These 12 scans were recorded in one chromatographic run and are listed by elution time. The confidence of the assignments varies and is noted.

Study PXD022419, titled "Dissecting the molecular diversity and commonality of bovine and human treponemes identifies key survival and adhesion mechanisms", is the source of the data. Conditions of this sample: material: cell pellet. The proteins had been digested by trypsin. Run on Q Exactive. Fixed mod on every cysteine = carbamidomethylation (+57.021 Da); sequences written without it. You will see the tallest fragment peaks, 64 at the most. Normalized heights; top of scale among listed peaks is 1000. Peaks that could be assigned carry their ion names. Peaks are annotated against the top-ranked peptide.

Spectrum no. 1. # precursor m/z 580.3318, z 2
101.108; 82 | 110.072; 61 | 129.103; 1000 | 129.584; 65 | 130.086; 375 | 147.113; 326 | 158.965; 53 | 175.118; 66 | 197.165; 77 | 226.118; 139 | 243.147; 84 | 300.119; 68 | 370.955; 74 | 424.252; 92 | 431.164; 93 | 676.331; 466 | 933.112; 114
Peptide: no reliable match
Measured neutral mass: 1158.649 Da

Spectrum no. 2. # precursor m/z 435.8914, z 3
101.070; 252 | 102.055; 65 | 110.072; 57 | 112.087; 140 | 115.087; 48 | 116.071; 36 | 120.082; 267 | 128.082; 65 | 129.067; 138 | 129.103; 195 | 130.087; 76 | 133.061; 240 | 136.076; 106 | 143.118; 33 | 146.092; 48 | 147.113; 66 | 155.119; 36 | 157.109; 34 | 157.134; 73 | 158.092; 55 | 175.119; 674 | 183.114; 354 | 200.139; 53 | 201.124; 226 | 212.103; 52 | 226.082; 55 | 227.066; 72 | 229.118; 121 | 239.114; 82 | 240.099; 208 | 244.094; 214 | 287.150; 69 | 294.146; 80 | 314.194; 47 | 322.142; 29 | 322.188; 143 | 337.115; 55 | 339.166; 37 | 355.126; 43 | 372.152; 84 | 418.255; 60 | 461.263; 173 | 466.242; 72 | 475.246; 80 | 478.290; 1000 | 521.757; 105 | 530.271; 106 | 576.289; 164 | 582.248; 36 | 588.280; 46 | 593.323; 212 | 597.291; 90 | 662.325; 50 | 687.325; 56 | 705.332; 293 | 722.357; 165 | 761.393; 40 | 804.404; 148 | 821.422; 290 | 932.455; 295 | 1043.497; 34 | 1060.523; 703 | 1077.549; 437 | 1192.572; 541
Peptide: unidentified
Measured neutral mass: 1304.652 Da

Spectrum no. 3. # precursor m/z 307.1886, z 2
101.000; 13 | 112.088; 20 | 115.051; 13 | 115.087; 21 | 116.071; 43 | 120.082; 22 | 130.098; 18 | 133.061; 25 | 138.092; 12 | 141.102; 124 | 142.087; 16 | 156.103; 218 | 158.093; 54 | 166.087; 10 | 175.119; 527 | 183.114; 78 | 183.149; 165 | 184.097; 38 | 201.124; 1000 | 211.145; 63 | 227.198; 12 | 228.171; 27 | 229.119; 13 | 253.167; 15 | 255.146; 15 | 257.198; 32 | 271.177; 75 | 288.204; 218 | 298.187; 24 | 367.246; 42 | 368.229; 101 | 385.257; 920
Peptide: no peptide assigned
Measured neutral mass: 612.363 Da

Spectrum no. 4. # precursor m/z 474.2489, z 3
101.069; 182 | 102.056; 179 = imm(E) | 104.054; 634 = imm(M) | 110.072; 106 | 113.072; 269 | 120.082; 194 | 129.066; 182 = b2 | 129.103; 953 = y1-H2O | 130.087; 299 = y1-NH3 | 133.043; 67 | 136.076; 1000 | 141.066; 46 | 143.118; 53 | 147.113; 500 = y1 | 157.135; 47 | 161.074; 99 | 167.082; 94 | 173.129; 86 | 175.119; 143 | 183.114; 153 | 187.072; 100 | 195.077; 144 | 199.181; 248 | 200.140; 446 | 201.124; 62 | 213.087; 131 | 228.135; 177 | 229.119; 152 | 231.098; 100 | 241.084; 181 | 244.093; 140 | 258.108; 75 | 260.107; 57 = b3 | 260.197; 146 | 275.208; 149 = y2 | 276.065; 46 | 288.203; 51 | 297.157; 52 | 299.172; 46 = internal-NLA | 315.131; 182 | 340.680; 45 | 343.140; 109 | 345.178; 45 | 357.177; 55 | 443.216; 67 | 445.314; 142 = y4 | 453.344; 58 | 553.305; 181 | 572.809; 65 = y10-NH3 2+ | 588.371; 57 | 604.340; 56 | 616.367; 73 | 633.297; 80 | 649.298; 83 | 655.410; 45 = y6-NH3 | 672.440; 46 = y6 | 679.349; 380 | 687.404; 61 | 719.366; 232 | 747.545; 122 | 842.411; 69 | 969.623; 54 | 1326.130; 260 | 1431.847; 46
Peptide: AGMQETMNLAVKK
Confidence: 90%
Theoretical neutral mass: 1419.7214 Da; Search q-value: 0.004; Measured neutral mass: 1419.725 Da

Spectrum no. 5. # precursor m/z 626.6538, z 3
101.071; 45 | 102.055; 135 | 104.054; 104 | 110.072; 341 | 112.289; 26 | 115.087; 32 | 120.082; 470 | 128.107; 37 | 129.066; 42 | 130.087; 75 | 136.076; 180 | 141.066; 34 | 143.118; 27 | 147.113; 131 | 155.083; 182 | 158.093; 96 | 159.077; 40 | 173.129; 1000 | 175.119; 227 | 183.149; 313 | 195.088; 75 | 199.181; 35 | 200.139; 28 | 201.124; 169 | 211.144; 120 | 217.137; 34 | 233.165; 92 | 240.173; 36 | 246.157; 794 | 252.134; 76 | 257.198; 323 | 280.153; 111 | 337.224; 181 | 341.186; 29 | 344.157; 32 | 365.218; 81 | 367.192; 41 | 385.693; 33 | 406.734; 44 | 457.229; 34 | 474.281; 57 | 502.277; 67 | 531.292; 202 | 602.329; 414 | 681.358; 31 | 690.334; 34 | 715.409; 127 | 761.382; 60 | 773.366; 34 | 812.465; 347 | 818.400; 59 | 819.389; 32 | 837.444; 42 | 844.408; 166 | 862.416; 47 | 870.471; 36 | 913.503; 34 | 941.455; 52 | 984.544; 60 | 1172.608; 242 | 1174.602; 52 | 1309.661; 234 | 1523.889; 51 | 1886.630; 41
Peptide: no confident match
Measured neutral mass: 1876.940 Da

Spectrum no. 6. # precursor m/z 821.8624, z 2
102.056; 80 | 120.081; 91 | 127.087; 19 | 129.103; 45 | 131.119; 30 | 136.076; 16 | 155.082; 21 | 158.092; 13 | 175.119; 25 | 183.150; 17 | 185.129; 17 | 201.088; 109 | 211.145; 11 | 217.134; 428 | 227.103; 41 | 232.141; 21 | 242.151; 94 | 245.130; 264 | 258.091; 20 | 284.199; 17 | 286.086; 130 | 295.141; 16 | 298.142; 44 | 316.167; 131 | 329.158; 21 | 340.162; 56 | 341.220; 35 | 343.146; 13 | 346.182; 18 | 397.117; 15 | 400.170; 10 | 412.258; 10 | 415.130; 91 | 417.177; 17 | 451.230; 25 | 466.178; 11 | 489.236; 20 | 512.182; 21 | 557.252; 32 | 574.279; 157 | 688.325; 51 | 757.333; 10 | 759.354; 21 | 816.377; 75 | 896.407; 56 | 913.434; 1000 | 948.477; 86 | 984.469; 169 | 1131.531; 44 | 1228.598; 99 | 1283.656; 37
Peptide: unidentified
Measured neutral mass: 1641.710 Da

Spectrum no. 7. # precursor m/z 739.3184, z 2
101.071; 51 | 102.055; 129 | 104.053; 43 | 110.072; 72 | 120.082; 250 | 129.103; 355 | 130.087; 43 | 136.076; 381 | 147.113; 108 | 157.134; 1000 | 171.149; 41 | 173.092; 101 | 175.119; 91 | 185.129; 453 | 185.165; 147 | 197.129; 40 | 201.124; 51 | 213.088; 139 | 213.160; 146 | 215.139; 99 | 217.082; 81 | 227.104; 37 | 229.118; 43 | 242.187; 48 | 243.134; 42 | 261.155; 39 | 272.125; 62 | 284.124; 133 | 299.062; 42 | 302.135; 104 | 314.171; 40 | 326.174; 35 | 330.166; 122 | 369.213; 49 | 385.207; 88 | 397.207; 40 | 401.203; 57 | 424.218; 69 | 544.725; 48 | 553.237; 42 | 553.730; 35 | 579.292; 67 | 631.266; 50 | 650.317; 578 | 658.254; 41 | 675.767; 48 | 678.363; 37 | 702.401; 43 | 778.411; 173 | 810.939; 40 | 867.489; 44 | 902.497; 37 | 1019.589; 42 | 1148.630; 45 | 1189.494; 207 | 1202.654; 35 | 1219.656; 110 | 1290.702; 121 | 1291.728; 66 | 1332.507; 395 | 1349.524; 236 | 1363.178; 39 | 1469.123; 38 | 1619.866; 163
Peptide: no confident match
Measured neutral mass: 1476.622 Da
Several fragments fit a peptide of similar m/z: ALETAITDLAAELKKPENYK/3 at m/z 740.07, with y1 147.11, b2 185.13, b3 314.17, y3 424.22, y5 650.32, y6 778.41, y8 1019.59, y9 1148.63, y11 1290.70, y14 1619.87

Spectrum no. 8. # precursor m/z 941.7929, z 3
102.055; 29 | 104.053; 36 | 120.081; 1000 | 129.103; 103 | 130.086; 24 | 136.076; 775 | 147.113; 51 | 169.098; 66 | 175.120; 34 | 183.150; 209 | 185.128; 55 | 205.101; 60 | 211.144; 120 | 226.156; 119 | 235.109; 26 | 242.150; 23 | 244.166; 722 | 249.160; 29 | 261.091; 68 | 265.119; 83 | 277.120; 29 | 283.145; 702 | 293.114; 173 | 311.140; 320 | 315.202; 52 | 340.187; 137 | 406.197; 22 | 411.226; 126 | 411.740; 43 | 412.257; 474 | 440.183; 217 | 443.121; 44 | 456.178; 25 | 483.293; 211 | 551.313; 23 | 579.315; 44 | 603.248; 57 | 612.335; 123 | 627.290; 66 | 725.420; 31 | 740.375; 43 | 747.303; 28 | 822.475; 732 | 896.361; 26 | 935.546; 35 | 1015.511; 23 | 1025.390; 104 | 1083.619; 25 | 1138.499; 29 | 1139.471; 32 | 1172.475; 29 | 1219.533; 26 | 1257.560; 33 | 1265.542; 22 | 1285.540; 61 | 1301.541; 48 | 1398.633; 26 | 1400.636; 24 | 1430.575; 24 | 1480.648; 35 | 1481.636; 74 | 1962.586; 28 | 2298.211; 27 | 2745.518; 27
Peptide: no confident match
Measured neutral mass: 2822.357 Da
Several fragments fit a peptide of similar m/z: FYEYIYDRDSQMEFLPIEAPAPK/3 at m/z 941.45, with y1 147.11, y2 244.17, b2 311.14, y3 315.20, y4 412.26, b3 440.18, y5 483.29, b4 603.25, y6 612.34, y7 725.42, y8 822.48, b9 1265.54

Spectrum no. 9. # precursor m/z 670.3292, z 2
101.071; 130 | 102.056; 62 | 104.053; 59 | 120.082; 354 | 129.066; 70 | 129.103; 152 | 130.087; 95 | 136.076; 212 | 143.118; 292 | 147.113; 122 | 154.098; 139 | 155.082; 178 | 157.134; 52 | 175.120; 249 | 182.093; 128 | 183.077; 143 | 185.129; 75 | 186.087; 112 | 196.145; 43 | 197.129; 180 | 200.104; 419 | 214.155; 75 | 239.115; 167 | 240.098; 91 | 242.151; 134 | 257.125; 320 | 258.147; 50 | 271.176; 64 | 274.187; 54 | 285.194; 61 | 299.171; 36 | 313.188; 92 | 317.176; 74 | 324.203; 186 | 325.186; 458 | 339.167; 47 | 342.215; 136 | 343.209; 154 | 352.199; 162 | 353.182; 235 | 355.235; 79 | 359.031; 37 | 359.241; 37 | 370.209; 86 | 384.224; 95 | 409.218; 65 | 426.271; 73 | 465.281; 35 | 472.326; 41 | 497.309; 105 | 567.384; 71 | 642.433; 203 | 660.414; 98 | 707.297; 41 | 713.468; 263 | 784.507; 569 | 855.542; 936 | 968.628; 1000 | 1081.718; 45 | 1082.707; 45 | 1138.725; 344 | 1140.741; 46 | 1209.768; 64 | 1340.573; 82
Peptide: no peptide assigned
Measured neutral mass: 1338.644 Da
Several fragments fit a peptide of similar m/z: QAGILAAAGLIALR/2 at m/z 669.42, with y1 175.12, b2 200.10, b3 257.13, y3 359.24, b4 370.21, y4 472.33, y6 642.43, y7 713.47, y8 784.51, y9 855.54, y10 968.63, y12 1138.73, y13 1209.77

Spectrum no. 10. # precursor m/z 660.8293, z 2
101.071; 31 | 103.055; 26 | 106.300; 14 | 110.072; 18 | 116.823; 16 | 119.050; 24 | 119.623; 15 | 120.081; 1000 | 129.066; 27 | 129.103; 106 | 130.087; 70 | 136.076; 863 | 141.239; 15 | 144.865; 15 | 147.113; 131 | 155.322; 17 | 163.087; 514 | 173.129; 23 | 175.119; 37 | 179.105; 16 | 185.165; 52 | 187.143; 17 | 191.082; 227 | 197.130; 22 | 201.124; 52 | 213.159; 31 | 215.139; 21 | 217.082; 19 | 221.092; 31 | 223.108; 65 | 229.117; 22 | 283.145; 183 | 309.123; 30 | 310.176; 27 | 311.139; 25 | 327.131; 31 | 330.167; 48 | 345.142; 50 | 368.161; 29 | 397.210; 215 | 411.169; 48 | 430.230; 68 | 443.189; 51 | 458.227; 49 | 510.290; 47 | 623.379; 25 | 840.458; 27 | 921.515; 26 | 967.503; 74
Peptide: unknown
Measured neutral mass: 1319.644 Da

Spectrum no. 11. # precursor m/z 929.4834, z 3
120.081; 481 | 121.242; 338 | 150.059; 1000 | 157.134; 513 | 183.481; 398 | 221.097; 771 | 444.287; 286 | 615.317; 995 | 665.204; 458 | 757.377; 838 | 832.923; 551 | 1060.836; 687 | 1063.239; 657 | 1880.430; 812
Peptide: unidentified
Measured neutral mass: 2785.428 Da

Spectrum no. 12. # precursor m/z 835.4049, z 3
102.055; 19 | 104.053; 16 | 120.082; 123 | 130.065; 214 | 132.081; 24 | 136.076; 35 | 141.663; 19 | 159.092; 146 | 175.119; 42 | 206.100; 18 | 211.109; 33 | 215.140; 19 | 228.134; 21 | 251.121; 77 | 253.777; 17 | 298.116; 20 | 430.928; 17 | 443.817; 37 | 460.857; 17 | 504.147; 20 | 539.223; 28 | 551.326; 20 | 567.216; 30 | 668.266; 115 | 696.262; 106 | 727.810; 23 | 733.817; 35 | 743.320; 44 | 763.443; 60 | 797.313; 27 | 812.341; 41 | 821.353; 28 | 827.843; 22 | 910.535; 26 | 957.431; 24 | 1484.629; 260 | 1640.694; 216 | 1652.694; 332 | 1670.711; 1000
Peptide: unknown
Measured neutral mass: 2503.193 Da